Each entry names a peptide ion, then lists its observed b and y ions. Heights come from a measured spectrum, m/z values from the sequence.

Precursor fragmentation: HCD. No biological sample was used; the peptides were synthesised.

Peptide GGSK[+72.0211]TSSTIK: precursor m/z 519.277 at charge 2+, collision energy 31
115.050=0.15 [b2],
147.113=0.37 [y1],
202.082=0.10 [b3],
260.197=0.13 [y2],
318.682=0.01 [y6 2+],
361.245=0.07 [y3],
402.198=0.04 [b4],
418.740=0.18 [y7 2+],
446.225=0.01 [b9 2+],
448.277=0.10 [y4],
462.256=0.19 [y8 2+],
490.767=0.03 [y9 2+],
503.246=0.03 [b5],
535.309=0.39 [y5],
590.278=0.01 [b6],
636.356=1.00 [y6],
677.310=0.01 [b7],
778.358=0.01 [b8],
836.472=0.19 [y7],
891.442=0.01 [b9],
923.504=0.09 [y8],
980.526=0.01 [y9]

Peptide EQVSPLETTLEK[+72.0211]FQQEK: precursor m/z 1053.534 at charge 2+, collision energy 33
147.113=0.09 [y1],
258.108=1.00 [b2],
276.155=0.07 [y2],
357.177=0.25 [b3],
404.214=0.15 [y3],
444.209=0.08 [b4],
532.273=0.23 [y4],
679.341=0.55 [y5],
783.388=0.04 [b7],
831.933=0.13 [y13 2+],
875.449=0.06 [y14 2+],
879.457=0.51 [y6],
1008.500=0.49 [y7],
1121.584=0.32 [y8],
1222.631=0.52 [y9],
1323.679=0.69 [y10],
1452.722=0.40 [y11],
1565.806=0.10 [y12],
1662.859=0.77 [y13],
1749.891=0.23 [y14],
1848.959=0.08 [y15]

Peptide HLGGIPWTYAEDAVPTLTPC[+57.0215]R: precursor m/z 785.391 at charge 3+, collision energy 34
175.119=0.17 [y1],
251.150=0.05 [b2],
365.193=0.02 [b4],
422.721=0.21 [y7 2+],
432.202=0.10 [y3],
478.277=0.33 [b5],
513.264=0.03 [b9 2+],
533.250=0.07 [y4],
548.782=0.05 [b10 2+],
646.334=0.10 [y5],
747.382=0.10 [y6],
761.409=0.06 [b7],
844.435=1.00 [y7],
862.457=0.08 [b8],
911.462=0.03 [b17 2+],
943.503=0.07 [y8],
1014.540=0.04 [y9],
1025.520=0.05 [b9],
1096.557=0.04 [b10],
1129.567=0.04 [y10],
1340.627=0.06 [b12],
1411.664=0.09 [b13],
1510.733=0.06 [b14]

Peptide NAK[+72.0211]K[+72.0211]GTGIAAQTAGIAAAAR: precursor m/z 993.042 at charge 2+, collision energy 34
175.119=0.53 [y1],
246.156=0.14 [y2],
386.203=1.00 [b3],
388.230=0.09 [y4],
459.267=0.20 [y5],
629.373=0.10 [y7],
700.410=0.17 [y8],
801.458=0.23 [y9],
929.516=0.14 [y10],
1000.553=0.44 [y11],
1071.591=0.70 [y12],
1184.675=0.14 [y13],
1241.696=0.41 [y14],
1342.744=0.16 [y15],
1399.765=0.80 [y16],
1599.881=0.33 [y17]

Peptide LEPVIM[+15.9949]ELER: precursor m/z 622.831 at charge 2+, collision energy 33
175.119=0.97 [y1],
243.134=0.27 [b2],
304.162=0.11 [y2],
403.707=0.08 [y6 2+],
417.246=0.07 [y3],
501.768=1.00 [y8 2+],
546.288=0.14 [y4],
693.324=0.31 [y5],
806.408=0.60 [y6],
905.476=0.22 [y7],
1002.529=0.51 [y8]

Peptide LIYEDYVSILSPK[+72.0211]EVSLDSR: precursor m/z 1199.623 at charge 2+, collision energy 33
175.119=0.64 [y1],
262.151=0.42 [y2],
797.372=0.11 [b6],
1102.574=0.65 [y9],
1189.606=1.00 [y10],
1302.690=0.71 [y11],
1415.774=0.34 [y12],
1502.806=0.71 [y13],
1601.875=0.17 [y14]